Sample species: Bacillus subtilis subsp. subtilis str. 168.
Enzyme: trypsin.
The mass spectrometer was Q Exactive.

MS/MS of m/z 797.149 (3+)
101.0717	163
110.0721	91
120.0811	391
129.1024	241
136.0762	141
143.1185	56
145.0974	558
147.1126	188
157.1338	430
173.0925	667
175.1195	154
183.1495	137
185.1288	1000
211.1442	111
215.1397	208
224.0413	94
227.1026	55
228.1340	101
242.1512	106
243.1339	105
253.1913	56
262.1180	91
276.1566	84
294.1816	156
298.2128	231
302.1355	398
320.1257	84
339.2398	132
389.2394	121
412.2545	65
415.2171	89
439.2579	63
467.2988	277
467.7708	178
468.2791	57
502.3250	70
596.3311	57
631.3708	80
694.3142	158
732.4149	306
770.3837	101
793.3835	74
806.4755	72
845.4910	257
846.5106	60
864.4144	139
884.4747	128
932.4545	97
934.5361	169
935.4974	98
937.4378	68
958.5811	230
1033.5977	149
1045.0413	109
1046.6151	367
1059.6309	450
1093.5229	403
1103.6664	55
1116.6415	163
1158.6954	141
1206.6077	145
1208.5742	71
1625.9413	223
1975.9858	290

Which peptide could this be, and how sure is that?
ALIPLKQPELQVTLLTEIIEK 99%

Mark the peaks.
147.11: y1
276.16: y2
389.24: y3
502.33: y4
631.37: y5
732.41: y6
845.49: y7
958.58: y8
1059.63: y9
1158.70: y10
1625.94: y14
1046.62: y18^2
185.13: b2
298.21: b3
129.10: y1-H2O
157.13: a2
339.24: int(PLK)
467.30: int(PLKQ)
101.07: immonium Q

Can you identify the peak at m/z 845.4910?
m/z 845.4910 is labelled y7, which refers to the last 7 residues (LTEIIEK), charge 1+.

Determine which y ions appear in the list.
y1, y2, y3, y4, y5, y6, y7, y8, y9, y10, y14 and y18.

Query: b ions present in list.
b2 and b3.